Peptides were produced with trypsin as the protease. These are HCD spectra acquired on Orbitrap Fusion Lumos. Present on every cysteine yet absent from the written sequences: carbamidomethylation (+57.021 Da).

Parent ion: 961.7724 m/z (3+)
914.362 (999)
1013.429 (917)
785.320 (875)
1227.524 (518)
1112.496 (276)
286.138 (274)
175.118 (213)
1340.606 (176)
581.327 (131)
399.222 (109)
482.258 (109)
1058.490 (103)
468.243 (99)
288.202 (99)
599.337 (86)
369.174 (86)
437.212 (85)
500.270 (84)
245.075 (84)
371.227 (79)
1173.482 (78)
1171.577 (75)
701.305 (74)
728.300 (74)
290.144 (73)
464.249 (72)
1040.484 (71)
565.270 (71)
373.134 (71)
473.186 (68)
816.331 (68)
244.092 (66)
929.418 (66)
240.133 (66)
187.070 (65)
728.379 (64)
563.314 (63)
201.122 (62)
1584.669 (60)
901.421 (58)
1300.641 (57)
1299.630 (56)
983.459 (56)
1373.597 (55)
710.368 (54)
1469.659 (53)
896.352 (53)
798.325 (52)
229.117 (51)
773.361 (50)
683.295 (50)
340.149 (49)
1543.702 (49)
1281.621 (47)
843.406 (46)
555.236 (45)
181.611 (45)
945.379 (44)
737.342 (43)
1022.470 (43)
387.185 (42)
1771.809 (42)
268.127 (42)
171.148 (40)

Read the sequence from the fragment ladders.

Converting the precursor at m/z 961.7724 (3+) to neutral mass gives 2882.295 Da.

The y ions, taken from the C-terminus, build up from water plus a proton (19.018):
y1 175.118: +156.100 = R
y2 290.144: +115.026 = D
y3 437.212: +147.068 = F
y4 565.270: +128.058 = Q
y5 728.300: +163.030 = M(+31.99)
y6 785.320: +57.020 = G
y7 914.362: +129.042 = E
y8 1013.429: +99.067 = V
y9 1112.496: +99.067 = V
y10 1227.524: +115.028 = D
y11 1340.606: +113.082 = L/I
y12 1469.659: +129.053 = E
y13 1584.669: +115.010 = D
MH+ minus the last y ion: 1298.63 = unidentified residues

b-ion series, N-terminus onward, starting at 1.007 (a proton):
b 187.070: +186.063 = tentatively W, or A + D, or E + G, order unknown
b 286.138: +99.068 = V
b 399.222: +113.084 = L/I
b 500.270: +101.048 = T
b 599.337: +99.067 = V
b 728.379: +129.042 = E
b 843.406: +115.027 = D
b 1058.490: +215.084 = tentatively N + T, or Q + S, order unknown
b 1171.577: +113.087 = L/I
b 1299.630: +128.053 = Q
b 1543.702: +244.072 = tentatively D + E, or M(+15.99) + P, order unknown
b 1771.809: +228.107 = tentatively D + L/I, or E + V, or M + P, order unknown

That gives [186.063]VLTVED[215.084]LQDELDVVEGM[Dioxidation]QFDR; these steps do not settle the rest. Read L as L or I.

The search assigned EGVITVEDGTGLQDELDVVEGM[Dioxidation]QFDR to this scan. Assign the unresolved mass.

EG weighs 186.064, for the gap of 186.063.
GTG weighs 215.091, for the gap of 215.084.
Peptide mass: 2882.313 Da (calculated).

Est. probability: 90%
Fragment matches:
* 175.12 = y1 +R
* 290.14 = y2 +D
* 437.21 = y3 +F
* 565.27 = y4 +Q
* 728.30 = y5 +M[Dioxidation]
* 785.32 = y6 +G
* 914.36 = y7 +E
* 1013.43 = y8 +V
* 1112.50 = y9 +V
* 1227.52 = y10 +D
* 1340.61 = y11 +L
* 1469.66 = y12 +E
* 1584.67 = y13 +D
* 187.07 = b2 +EG
* 286.14 = b3 +V
* 399.22 = b4 +I
* 500.27 = b5 +T
* 599.34 = b6 +V
* 728.38 = b7 +E
* 843.41 = b8 +D
* 1058.49 = b11 +GTG
* 1171.58 = b12 +L
* 1299.63 = b13 +Q
* 1543.70 = b15 +DE
* 1771.81 = b17 +LD
* 896.35 = y7-18
* 268.13 = b3-18
* 482.26 = b5-18
* 581.33 = b6-18
* 710.37 = b7-18
* 983.46 = b10-18
* 1040.48 = b11-18
* 1281.62 = b13-18
* 371.23 = a4
* 201.12 = internal TV
* 229.12 = internal VE
* 244.09 = internal QD
* 245.08 = internal ED
* 373.13 = internal QDE
* 473.19 = internal DELD
* 1300.64 = b13 13C